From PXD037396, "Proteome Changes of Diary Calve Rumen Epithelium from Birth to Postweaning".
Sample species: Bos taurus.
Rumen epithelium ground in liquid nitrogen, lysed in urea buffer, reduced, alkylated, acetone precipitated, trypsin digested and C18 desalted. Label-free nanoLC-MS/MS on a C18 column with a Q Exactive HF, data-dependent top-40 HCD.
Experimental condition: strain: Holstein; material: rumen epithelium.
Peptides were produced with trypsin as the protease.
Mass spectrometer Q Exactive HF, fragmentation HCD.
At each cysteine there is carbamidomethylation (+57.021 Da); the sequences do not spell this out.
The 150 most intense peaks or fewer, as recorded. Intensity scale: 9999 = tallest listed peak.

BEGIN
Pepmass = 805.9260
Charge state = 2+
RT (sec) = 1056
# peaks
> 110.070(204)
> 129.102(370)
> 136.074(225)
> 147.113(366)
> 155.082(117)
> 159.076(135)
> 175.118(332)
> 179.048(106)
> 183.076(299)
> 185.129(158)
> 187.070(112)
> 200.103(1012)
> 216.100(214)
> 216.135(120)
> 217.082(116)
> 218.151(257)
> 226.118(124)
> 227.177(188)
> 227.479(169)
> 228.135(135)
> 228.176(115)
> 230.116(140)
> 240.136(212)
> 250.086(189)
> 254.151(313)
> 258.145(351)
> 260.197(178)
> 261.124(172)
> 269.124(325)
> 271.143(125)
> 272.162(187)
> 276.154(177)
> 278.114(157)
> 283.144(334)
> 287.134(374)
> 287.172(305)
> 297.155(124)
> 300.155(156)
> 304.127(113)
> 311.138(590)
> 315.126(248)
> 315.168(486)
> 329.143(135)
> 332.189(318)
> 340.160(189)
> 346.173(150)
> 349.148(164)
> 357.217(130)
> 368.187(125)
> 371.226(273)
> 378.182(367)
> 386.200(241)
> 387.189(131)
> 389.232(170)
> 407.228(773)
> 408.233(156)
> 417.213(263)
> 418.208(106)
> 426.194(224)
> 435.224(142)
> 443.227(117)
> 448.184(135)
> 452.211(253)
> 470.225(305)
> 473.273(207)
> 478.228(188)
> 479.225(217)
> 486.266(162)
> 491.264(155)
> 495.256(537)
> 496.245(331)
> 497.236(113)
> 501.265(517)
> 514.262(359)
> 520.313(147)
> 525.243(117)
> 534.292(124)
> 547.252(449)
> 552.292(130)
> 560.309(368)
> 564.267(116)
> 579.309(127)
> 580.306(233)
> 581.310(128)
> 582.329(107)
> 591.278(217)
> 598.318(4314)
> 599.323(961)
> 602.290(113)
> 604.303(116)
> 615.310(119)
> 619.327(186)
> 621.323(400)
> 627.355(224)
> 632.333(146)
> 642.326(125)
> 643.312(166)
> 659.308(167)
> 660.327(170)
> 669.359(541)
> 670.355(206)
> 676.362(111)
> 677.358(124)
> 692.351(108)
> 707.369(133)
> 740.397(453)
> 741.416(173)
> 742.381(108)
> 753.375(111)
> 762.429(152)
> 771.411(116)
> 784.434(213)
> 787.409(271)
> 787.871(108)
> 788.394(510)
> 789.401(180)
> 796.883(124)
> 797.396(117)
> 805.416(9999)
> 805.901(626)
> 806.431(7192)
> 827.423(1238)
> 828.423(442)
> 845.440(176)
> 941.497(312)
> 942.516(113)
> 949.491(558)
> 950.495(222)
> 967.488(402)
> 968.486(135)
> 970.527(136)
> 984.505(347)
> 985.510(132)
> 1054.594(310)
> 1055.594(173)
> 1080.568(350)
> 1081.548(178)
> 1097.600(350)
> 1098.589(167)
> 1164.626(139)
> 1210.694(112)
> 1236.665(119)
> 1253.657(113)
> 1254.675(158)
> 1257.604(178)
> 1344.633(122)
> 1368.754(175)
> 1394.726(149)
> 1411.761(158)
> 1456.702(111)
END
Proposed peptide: AQSAGVIR(cit)SAAPPQEK, 90%
Mods: citrullination on R8
Molecular formula: C68H115N21O24
Calculated monoisotopic mass: 1609.8424 Da
Error: -3.1 ppm
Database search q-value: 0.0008
Observed mass: 1609.837 Da
Stretches of unproven order: A1-Q2, A4-V6, P13-Q14
Ion assignments:
598.318	y5
827.423	y8
200.103	b2
599.323	y5+i
669.359	y6
501.265	y4
315.168	internal-SAGV
740.397	y7
828.423	y8+i
967.488	y9-NH3
287.134	b3
129.102	y1-H2O
147.113	y1
514.262	b6
258.145	y2-H2O
1080.568	y10-NH3
1097.600	y10
984.505	y9
496.245	b6-H2O
269.124	b3-H2O
183.076	b2-NH3
452.211	internal-PPQE
386.200	y3-H2O
580.306	y5-H2O
627.355	b7
216.100	internal-QS
784.434	b8
240.136	internal-AAP
340.160	b4-H2O
276.154	y2
486.266	a6
1411.761	y14
1394.726	y14-NH3
968.486	y9-NH3+i
228.135	internal-AGV
159.076	internal-SA
985.510	y9+i
387.189	y3-NH3
581.310	y5-H2O+i
226.118	internal-PQ
1236.665	y12-NH3
942.516	b10
497.236	b6-NH3